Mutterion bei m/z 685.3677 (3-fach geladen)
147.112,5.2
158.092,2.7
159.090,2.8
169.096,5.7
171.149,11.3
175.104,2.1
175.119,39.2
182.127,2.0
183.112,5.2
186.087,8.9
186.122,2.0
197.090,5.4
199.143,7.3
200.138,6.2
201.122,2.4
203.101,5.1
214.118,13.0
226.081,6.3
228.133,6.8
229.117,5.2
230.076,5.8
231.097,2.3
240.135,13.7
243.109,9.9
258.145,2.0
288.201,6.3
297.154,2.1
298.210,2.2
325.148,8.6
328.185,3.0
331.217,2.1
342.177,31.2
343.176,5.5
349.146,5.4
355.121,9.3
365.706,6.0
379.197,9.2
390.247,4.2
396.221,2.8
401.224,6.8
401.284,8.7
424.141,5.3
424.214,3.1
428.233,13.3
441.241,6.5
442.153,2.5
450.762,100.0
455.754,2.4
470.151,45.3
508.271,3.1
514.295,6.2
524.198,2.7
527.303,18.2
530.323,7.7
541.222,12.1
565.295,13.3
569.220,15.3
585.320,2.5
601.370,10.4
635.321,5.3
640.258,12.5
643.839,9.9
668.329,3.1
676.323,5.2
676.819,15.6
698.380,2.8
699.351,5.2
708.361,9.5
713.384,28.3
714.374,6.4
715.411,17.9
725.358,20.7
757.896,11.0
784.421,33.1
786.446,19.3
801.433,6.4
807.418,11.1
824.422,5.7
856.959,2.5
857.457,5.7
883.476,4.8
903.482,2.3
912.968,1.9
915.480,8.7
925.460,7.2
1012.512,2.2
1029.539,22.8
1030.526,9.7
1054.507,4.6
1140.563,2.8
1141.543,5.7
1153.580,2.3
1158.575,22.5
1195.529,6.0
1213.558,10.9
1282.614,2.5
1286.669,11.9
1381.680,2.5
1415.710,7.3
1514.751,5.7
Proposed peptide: VNQVVVEKENEANAELIR [0.50]; else VNQVVVEKENEANAELLR [0.50]
Leucine and isoleucine cannot be told apart here.
Neutral mass: 2053.081 Da
Fragment annotation (first sequence): 158.092 y1-NH3+ | 175.119 y1+ | 186.122 a2+ | 197.090 b2-NH3+ | 214.118 b2+ | 288.201 y2+ | 298.210 internal VVV | 325.148 b3-NH3+ | 328.185 internal VVE | 342.177 b3+ | 401.284 y3+ | 424.214 b4-NH3+ | 441.241 b4+ | 530.323 y4+ | 601.370 y5+ | 635.321 y11-NH3++ | 643.839 y11++ | 698.380 y6-NH3+ | 699.351 y12-H2O++ | 708.361 y12++ | 715.411 y6+ | 757.896 y13++ | 786.446 y7+ | 807.418 y14++ | 856.959 y15++ | 915.480 y8+ | 1012.512 y9-NH3+ | 1029.539 y9+ | 1140.563 y10-H2O+ | 1141.543 y10-NH3+ | 1158.575 y10+ | 1286.669 y11+ | 1415.710 y12+ | 1514.751 y13+
Probable second peptide in the scan: ANYVVKVEVETVGYDSKR, charge 3, m/z 686.03; its peaks: 186.087 b2+ | 390.247 y3+ | 725.358 y6+ | 824.422 y7+ | 1153.580 y10+

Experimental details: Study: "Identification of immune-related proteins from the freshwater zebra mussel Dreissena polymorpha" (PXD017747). Organism of origin: Dreissena polymorpha. Proteins were cut into peptides with trypsin. Measurements were performed with Q Exactive HF as the instrument.